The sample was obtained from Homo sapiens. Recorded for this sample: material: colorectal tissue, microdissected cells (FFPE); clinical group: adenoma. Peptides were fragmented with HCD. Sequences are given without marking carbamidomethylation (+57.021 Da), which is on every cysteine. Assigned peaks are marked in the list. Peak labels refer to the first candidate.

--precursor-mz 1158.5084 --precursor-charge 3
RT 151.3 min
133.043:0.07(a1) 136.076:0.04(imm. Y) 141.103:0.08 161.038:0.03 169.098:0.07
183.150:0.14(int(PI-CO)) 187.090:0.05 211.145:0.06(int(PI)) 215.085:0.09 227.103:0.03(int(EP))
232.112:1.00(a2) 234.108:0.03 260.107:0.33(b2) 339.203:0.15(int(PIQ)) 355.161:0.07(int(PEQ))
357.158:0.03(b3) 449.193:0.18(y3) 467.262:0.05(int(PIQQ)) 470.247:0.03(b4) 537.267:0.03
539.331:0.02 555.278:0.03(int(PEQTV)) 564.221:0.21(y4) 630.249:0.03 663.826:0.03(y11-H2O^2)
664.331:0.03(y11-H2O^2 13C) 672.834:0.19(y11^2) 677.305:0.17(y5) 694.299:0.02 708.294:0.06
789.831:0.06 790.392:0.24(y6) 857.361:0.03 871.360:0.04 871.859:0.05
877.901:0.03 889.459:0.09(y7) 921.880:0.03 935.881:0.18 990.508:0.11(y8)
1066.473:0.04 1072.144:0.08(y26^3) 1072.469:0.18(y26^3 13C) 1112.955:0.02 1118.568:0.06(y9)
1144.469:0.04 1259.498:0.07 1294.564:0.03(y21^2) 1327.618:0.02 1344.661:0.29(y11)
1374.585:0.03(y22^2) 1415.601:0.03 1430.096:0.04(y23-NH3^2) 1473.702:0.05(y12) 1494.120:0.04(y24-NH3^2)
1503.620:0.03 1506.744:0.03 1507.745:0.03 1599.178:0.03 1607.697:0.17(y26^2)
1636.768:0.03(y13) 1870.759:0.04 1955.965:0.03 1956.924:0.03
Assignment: CVPIQQCGCYHN[Deamidated]GVYYEPEQTVLIDNCR (prob. 99%)
Modified residues: deamidation on N12
Chemical formula: C147H221N41O49S4
Calculated monoisotopic mass: 3472.4945 Da
Precursor mass error: +2.6 ppm
Explained intensity: 76%
Cleavages seen: 15 of 27
From protein: IgGFc-binding protein (FCGBP, Q9Y6R7)
Taxon: Homo sapiens
Observed mass: 3472.503 Da